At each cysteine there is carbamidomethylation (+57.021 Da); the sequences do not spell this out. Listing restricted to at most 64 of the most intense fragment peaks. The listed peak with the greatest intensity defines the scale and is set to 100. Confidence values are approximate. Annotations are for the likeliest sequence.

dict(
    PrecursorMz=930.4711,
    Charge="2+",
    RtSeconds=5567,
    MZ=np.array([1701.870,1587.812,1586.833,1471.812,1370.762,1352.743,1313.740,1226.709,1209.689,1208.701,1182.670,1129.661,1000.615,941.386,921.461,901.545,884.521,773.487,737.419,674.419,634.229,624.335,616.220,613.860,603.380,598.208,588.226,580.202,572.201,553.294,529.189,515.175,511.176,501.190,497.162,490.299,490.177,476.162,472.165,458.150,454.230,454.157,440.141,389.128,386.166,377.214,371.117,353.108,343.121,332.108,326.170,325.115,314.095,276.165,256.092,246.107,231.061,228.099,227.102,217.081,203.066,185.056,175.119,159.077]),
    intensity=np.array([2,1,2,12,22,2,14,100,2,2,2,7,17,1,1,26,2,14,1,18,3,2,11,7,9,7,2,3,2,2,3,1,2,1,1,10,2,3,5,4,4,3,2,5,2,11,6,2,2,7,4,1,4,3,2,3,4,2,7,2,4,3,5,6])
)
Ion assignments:
* 175.12 = y1 +R
* 276.17 = y2 +T
* 377.21 = y3 +T
* 490.30 = y4 +L
* 603.38 = y5 +L
* 674.42 = y6 +A
* 773.49 = y7 +V
* 901.55 = y8 +Q
* 1000.62 = y9 +V
* 1129.66 = y10 +E
* 1226.71 = y11 +P
* 613.86 = y11²⁺
* 1313.74 = y12 +S
* 1370.76 = y13 +G
* 1471.81 = y14 +T
* 1586.83 = y15 +D
* 1701.87 = y16 +N(deam)
* 159.08 = b2 +GT
* 389.13 = b4 +N(deam)D
* 490.18 = b5 +T
* 634.23 = b7 +GS
* 884.52 = y8-NH3
* 1208.70 = y11-H2O
* 1209.69 = y11-NH3
* 1352.74 = y13-H2O
* 256.09 = b3-H2O
* 371.12 = b4-H2O
* 472.17 = b5-H2O
* 529.19 = b6-H2O
* 616.22 = b7-H2O
* 941.39 = b10-H2O
* 246.11 = a3
* 921.46 = parent-H2O²⁺
* 203.07 = internal-N(deam)D-CO
* 217.08 = internal-TN(deam)
* 227.10 = internal-PE
* 231.06 = internal-N(deam)D
* 314.10 = internal-TN(deam)D-H2O
* 326.17 = internal-PEV
* 332.11 = internal-TN(deam)D
* 454.23 = internal-PEVQ
* 553.29 = internal-PEVQV
* 624.34 = internal-PEVQVA
Candidate: GTN(deam)DTGSPEVQVALLTTR
Probability: 0.98
Calculated mass: 1858.9272 Da
Mass error: +0.2 ppm
Intensity explained: 89%
Protein match: Small ribosomal subunit protein uS15 (rpsO, Q1LPW9)
Position in protein: 18-35
Taxon: Cupriavidus metallidurans
Neutral mass: 1858.928 Da

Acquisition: The sample originates from Cupriavidus metallidurans CH34. Experimental condition: medium: Tris-buffered mineral salt medium with sodium gluconate. Digestion protease: trypsin. MS instrument: Orbitrap Exploris 480 | fragmentation: HCD.